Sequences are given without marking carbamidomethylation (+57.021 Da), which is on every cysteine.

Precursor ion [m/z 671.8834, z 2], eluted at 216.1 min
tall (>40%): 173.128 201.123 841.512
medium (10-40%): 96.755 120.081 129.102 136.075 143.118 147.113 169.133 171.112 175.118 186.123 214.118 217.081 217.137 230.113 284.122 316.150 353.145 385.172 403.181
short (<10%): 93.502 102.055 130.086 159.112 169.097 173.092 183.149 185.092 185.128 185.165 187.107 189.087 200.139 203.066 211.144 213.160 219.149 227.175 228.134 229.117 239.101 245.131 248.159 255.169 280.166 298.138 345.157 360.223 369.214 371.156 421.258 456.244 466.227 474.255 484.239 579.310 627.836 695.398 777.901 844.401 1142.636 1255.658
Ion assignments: y1 +K (147.113), y3 +NV (360.223), y8 (841.512), y8^2 (421.258), y11 +DSV (1142.636), b2 +SL (201.123), b3 +D (316.150), b4 +S (403.181), y1-H2O (129.102), y1-NH3 (130.086), b3-H2O (298.138), b4-H2O (385.172), b5-H2O (484.239), a2 (173.128), int(LG-CO) (143.118), int(SV-CO) (159.112), int(SV-H2O) (169.097), int(LG) (171.112), int(PL-CO) (183.149), int(NV-CO) (186.123), int(SV) (187.107), int(LN-CO) (200.139), int(DS) (203.066), int(PL) (211.144), int(NV) (214.118), int(LN) (228.134), int(LD) (229.117), int(PLGT) (369.214)
Proposed peptides:
1) SLDSVPLGTLNVK - confident, 99%
Formula: C59H103N15O20 | Theoretical neutral mass: 1341.7504 Da | Intensity explained: 61% | Bonds covered: 6 of 12 | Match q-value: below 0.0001 | Neutral mass: 1341.752 Da

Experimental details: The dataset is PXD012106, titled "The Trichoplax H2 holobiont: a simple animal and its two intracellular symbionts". The analysed material came from Trichoplax sp. H2. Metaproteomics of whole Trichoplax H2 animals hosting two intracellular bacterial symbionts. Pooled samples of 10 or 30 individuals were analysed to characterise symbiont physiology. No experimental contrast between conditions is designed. Sample conditions: material: whole animals. For digestion, trypsin was used. Instrument: Q Exactive (fragmentation by HCD).